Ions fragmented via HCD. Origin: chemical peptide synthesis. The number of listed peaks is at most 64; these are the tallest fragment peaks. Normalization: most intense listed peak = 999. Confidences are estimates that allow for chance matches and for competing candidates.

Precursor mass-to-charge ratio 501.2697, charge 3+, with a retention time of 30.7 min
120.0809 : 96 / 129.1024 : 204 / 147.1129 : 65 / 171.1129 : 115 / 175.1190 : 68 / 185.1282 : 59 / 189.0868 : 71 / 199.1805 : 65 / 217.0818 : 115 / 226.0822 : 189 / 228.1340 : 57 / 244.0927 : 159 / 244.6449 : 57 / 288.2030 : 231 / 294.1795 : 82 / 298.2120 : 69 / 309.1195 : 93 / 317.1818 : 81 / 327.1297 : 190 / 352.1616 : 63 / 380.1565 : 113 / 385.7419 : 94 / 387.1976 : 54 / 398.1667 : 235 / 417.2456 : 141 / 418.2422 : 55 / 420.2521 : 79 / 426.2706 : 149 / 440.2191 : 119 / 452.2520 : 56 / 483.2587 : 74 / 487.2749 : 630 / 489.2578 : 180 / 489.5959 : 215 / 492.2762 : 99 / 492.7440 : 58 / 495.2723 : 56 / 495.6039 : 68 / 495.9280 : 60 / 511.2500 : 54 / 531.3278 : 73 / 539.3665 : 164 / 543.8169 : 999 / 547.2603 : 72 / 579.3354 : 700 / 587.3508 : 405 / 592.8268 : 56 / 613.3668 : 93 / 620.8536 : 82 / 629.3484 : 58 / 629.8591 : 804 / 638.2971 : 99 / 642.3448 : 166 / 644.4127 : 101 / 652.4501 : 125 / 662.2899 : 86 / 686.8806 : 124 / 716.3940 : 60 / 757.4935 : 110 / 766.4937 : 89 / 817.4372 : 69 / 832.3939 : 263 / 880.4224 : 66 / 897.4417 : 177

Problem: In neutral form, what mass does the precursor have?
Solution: Neutral mass: 1500.787 Da; formula: (m/z − 1.00728) × 3.

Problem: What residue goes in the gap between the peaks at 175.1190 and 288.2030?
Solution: For a gap of 113.0840, the match is leucine or isoleucine (L/I), with residue mass 113.0841.

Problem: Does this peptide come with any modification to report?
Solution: No modification to report.

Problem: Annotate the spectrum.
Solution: y(1) +R = 175.1190; y(2) +L = 288.2030; y(3) +E = 417.2456; y(4) 2+ +A = 244.6449; y(5) +V = 587.3508; y(5) 2+ = 294.1795; y(6) +E = 716.3940; y(7) +T = 817.4372; y(8) 2+ +R = 487.2749; y(9) 2+ +L = 543.8169; y(10) 2+ +A = 579.3354; y(11) 2+ +T = 629.8591; y(12) 2+ +N = 686.8806; b(2) +EN = 244.0927; y(11)-H2O 2+ = 620.8536; b(2)-H2O = 226.0822; b(3)-H2O = 327.1297; b(4)-H2O = 398.1667; b(5)-H2O = 511.2500; b(8)-H2O = 897.4417; p-H2O 3+ = 495.2723; internal-VA = 171.1129; internal-AL = 185.1282; internal-RTE = 387.1976; p-H2O 3+ isotope = 495.6039

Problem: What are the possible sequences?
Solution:
- ENTALRTEVAELR [0.99]

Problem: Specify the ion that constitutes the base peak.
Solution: m/z 543.8169: y(9) 2+, the last 9 residues (LRTEVAELR), charge 2+.

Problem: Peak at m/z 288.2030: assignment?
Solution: That peak, m/z 288.2030, is y(2): the last 2 residues (LR), charge 1+.

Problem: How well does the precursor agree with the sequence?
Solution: The calculated m/z comes out at 501.2705, for an error of -1.6 ppm.